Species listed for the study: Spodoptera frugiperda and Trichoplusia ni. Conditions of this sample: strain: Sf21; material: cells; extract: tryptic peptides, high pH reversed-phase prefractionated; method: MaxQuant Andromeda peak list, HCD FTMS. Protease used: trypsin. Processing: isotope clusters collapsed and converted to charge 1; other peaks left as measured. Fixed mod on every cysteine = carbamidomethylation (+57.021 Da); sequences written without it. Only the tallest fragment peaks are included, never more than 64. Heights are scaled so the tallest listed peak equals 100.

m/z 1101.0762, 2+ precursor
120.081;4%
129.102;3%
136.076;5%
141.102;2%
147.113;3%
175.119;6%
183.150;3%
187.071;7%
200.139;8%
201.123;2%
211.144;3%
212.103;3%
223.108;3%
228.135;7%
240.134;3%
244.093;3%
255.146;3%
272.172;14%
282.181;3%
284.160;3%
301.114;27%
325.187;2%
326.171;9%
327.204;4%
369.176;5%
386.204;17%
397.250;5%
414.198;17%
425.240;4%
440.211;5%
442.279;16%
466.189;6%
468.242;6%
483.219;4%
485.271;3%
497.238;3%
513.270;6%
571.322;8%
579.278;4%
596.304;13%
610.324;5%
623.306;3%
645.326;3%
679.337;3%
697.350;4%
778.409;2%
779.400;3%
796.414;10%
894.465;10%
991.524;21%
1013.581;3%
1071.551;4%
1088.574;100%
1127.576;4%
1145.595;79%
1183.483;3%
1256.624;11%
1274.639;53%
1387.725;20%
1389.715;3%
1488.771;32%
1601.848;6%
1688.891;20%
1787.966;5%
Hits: {"GENIVSLTIEGPPPPEEGLPR": "99%"}
Formula: C97H157N25O33
Calculated mass: 2200.1376 Da
Matched intensity: 81%
Backbone bonds with an ion: 16 of 20
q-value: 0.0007
From protein: Sm protein B (LOC118273054, A0A2H1VQ91)
Species: Spodoptera frugiperda
Measured neutral mass: 2200.138 Da
Stretches of unproven order: G1-E2, P14-E16, G18-L19
Assigned peaks:
120.081;4% "none"
129.102;3% "none"
136.076;5% "none"
141.102;2% "none"
147.113;3% "none"
175.119;6% "y1"
183.150;3% "internal-LP-CO"
187.071;7% "b2"
200.139;8% "internal-NI-CO"
201.123;2% "internal-SL"
211.144;3% "internal-LP"
212.103;3% "none"
223.108;3% "none"
228.135;7% "internal-NI"
240.134;3% "none"
244.093;3% "internal-EN"
255.146;3% "y2-NH3"
272.172;14% "y2"
282.181;3% "none"
284.160;3% "none"
301.114;27% "b3"
325.187;2% "none"
326.171;9% "none"
327.204;4% "internal-NIV"
369.176;5% "none"
386.204;17% "a4"
397.250;5% "none"
414.198;17% "b4"
425.240;4% "none"
440.211;5% "none"
442.279;16% "y4"
466.189;6% "none"
468.242;6% "none"
483.219;4% "none"
485.271;3% "a5"
497.238;3% "none"
513.270;6% "b5"
571.322;8% "y5"
579.278;4% "none"
596.304;13% "none"
610.324;5% "none"
623.306;3% "internal-PPEEGL"
645.326;3% "none"
679.337;3% "none"
697.350;4% "none"
778.409;2% "none"
779.400;3% "y7-H2O"
796.414;10% "b8-H2O"
894.465;10% "y8"
991.524;21% "y9"
1013.581;3% "none"
1071.551;4% "y10-NH3"
1088.574;100% "y10"
1127.576;4% "y11-H2O"
1145.595;79% "y11"
1183.483;3% "none"
1256.624;11% "y12-H2O"
1274.639;53% "y12"
1387.725;20% "y13"
1389.715;3% "none"
1488.771;32% "y14"
1601.848;6% "y15"
1688.891;20% "y16"
1787.966;5% "y17"